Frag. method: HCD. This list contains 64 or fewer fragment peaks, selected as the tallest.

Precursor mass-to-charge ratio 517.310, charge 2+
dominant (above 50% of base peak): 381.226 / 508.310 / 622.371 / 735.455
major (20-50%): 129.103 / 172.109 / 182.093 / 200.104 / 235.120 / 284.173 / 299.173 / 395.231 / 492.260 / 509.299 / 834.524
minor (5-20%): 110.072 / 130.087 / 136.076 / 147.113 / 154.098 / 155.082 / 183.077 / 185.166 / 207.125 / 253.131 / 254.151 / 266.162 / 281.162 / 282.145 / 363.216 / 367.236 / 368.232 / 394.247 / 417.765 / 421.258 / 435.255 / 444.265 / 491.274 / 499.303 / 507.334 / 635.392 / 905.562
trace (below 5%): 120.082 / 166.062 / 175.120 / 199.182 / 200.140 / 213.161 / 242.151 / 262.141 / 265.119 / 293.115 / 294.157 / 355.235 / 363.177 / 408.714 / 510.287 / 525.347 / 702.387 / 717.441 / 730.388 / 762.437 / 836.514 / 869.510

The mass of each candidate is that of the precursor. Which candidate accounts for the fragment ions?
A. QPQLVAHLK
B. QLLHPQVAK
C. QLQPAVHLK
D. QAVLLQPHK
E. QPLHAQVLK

D fits best.

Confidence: 90%
Marked peaks: 110.07 = Imm-H | 129.10 = y(1)-H2O | 130.09 = y(1)-NH3 | 147.11 = y(1) | 172.11 = a(2) | 182.09 = b(2)-H2O | 183.08 = b(2)-NH3 | 185.17 = int VL-CO | 200.10 = b(2) | 207.13 = int PH-CO | 213.16 = int VL | 235.12 = int PH | 242.15 = int LQ | 266.16 = y(2)-H2O | 281.16 = b(3)-H2O | 282.15 = b(3)-NH3 | 284.17 = y(2) | 299.17 = b(3) | 355.24 = int LLQ | 363.18 = int QPH | 363.22 = y(3)-H2O | 368.23 = y(6)++ | 381.23 = y(3) | 394.25 = b(4)-H2O | 395.23 = b(4)-NH3 | 417.77 = y(7)++ | 435.26 = b(8)-H2O++ | 444.27 = b(8)++ | 491.27 = y(4)-H2O | 492.26 = y(4)-NH3 | 507.33 = b(5)-H2O | 508.31 = precursor-H2O++ | 525.35 = b(5) | 622.37 = y(5) | 635.39 = b(6)-H2O | 735.46 = y(6) | 834.52 = y(7) | 869.51 = b(8)-H2O | 905.56 = y(8)